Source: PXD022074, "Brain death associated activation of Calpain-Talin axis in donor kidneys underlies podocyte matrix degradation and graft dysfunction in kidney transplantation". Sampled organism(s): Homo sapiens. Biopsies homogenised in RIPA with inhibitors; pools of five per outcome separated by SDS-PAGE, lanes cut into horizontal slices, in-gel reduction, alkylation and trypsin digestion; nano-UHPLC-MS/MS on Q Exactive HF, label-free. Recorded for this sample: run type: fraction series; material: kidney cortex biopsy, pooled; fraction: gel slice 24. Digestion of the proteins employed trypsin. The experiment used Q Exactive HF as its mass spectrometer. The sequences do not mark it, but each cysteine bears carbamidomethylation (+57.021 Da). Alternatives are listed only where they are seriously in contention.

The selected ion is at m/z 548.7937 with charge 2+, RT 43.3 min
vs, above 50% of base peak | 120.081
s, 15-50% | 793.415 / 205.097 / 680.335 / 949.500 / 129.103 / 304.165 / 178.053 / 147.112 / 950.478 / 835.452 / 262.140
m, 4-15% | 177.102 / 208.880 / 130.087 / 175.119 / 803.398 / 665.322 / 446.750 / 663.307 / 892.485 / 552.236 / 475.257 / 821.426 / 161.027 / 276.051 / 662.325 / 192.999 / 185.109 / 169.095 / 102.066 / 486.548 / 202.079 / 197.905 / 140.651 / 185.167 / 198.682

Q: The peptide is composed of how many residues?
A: Residues: 9.

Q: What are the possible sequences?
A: FGVLFRDDK
Confidence: 0.99

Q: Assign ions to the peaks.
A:
120.08 → immonium F
129.10 → y1-H2O
130.09 → y1-NH3
147.11 → y1
177.10 → a2
205.10 → b2
262.14 → y2
304.17 → b3
446.75 → y7^2
475.26 → y8^2
662.33 → y5-H2O
663.31 → y5-NH3
680.34 → y5
793.42 → y6
835.45 → b7
892.49 → y7
949.50 → y8
950.48 → b8

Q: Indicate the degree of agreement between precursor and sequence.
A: Calculated m/z 548.7929 implies an error of +1.4 ppm.

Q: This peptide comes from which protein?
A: Costars family protein ABRACL (ABRACL, Q9P1F3), residues 30 to 38.